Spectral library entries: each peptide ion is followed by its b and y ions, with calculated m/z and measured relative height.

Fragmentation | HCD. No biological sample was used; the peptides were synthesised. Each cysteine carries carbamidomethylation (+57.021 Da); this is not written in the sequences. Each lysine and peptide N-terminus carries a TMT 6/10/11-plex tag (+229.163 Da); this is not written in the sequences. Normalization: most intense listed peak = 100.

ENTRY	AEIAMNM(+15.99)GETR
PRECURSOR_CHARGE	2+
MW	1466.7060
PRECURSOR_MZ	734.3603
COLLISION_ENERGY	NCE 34
#peak_mz|I(rel)|assignment
1192.554|6|b9
1167.513|3|y10
1038.471|4|y9
925.387|7|y8
859.455|24|b6
854.349|4|y7
745.412|35|b5
614.371|50|b4
543.334|45|b3
462.231|15|y4
430.250|72|b2
405.209|5|y3
301.207|40|b1
276.167|100|y2
175.119|66|y1
END

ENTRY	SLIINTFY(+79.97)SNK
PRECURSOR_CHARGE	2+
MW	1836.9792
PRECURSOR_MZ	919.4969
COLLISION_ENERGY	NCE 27
#peak_mz|I(rel)|assignment
1462.718|11|b10
1408.708|24|y9
1295.623|46|y8
1261.643|11|b8
1182.539|66|y7
1068.496|35|y6
1018.613|7|b7
967.449|21|y5
871.545|21|b6
820.380|26|y4
770.497|35|b5
656.454|76|b4
577.351|24|y3
543.370|100|b3
490.319|11|y2
430.286|54|b2
376.276|29|y1
317.202|31|b1
END

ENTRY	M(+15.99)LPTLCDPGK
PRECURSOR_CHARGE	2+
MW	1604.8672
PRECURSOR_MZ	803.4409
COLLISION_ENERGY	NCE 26
#peak_mz|I(rel)|assignment
1229.676|7|y9
1116.592|27|y8
1076.532|38|b7
1019.539|1|y7
961.505|2|b6
918.492|3|y6
805.408|6|y5
801.474|3|b5
688.390|1|b4
645.377|4|y4
615.342|3|y9²⁺
558.800|2|y8²⁺
530.350|100|y3
490.290|18|b2
433.297|1|y2
377.206|12|b1
376.276|6|y1
END

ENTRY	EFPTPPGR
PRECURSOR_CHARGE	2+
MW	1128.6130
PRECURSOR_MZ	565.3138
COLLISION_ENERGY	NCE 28
#peak_mz|I(rel)|assignment
955.509|17|b7
801.434|2|b5
771.415|68|y7
704.382|100|b4
624.346|69|y6
603.334|14|b3
527.294|5|y5
506.281|78|b2
426.246|46|y4
386.211|2|y7²⁺
359.213|90|b1
329.193|10|y3
312.677|1|y6²⁺
232.140|2|y2
175.119|48|y1
END

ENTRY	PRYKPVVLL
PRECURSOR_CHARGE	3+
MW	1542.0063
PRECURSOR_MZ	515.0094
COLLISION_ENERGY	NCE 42
#peak_mz|I(rel)|assignment
706.463|3|b8²⁺
649.921|35|b7²⁺
646.387|4|b3
600.387|100|b6²⁺
550.853|21|b5²⁺
502.326|19|b4²⁺
483.324|4|b2
344.254|3|y3
245.186|17|y2
242.166|8|b2²⁺
132.102|20|y1
END

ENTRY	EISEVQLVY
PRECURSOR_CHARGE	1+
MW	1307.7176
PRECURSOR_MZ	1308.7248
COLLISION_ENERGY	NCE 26
#peak_mz|I(rel)|assignment
1127.651|100|b8
1028.583|90|b7
915.498|77|b6
787.440|61|b5
688.371|39|b4
559.329|8|b3
472.297|14|b2
359.213|8|b1
END

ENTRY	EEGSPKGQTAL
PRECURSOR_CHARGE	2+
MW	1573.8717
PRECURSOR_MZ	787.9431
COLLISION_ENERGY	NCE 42
#peak_mz|I(rel)|assignment
1216.673|15|y10
1087.631|22|y9
1030.609|10|y8
943.577|59|y7
846.525|6|y6
722.396|20|b10²⁺
686.877|41|b9²⁺
636.353|66|b8²⁺
632.309|100|b4
572.324|28|b7²⁺
545.277|49|b3
544.319|9|y9²⁺
543.813|34|b6²⁺
489.267|12|y5
488.255|70|b2
359.213|92|b1
132.102|5|y1
END